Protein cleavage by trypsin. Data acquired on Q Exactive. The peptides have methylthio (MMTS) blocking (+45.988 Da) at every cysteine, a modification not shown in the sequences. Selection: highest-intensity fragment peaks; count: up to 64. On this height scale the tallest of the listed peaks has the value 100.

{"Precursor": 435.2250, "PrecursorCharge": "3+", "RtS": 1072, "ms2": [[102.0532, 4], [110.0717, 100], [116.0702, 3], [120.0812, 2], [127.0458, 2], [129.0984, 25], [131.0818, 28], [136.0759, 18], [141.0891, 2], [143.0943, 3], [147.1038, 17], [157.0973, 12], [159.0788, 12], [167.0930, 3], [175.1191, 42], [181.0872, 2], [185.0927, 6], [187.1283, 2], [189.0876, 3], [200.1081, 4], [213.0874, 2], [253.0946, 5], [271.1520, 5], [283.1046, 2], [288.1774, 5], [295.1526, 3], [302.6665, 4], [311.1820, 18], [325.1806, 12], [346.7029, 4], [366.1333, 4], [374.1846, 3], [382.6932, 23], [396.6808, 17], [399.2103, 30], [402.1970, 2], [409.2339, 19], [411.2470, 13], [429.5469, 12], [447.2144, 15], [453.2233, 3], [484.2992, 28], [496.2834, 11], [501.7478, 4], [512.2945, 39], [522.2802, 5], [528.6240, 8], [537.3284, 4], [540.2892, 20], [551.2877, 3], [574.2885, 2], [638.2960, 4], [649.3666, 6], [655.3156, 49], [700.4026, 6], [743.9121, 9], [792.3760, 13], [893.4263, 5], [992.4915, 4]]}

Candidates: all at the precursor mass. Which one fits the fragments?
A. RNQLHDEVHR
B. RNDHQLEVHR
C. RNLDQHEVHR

Option A.

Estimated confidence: very high, 99%
Fragment annotation: y1 175.12, y3 411.25, y4 540.29, y5 655.32, y6 792.38, y9++ 574.29, b2 271.15, b3 399.21, b3++ 200.11, b4 512.29, b5++ 325.18, b6++ 382.69, b7 893.43, b7++ 447.21, b8 992.49, y2-NH3 295.15, y4-H2O 522.28, y5-NH3 638.30, b6-NH3++ 374.18, a4 484.30, parent-NH3+++ 429.55, HD internal 253.09, Imm-H 110.07